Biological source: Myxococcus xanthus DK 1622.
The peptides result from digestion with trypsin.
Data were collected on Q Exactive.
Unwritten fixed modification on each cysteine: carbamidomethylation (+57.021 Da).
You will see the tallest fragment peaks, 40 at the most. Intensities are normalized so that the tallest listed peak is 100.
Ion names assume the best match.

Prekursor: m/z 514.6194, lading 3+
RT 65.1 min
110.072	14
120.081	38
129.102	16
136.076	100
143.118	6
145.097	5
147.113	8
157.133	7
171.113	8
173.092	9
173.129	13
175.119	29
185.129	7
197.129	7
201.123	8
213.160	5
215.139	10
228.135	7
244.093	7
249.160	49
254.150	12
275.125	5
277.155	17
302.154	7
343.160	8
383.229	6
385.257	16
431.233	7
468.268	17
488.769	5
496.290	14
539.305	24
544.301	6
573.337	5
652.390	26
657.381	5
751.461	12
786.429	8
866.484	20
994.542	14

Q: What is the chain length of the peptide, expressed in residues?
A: Residues: 14.

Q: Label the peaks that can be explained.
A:
175.119	y1 +R
468.268	y4 +GHV
539.305	y5 +A
652.390	y6 +L
751.461	y7 +V
866.484	y8 +D
994.542	y9 +Q
277.155	b2 +YL
488.769	y9-H2O++
431.233	b4-H2O
249.160	a2
145.097	int(AT-CO)
157.133	int(LA-CO)
173.092	int(AT)
173.129	int(TV-CO)
185.129	int(LA)
201.123	int(TV)
213.160	int(VL)
228.135	int(VQ)
244.093	int(QD)
343.160	int(VQD)
110.072	imm H
136.076	imm Y

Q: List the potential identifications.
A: YLATVQDVLAGHVR
Assignment confidence: 99%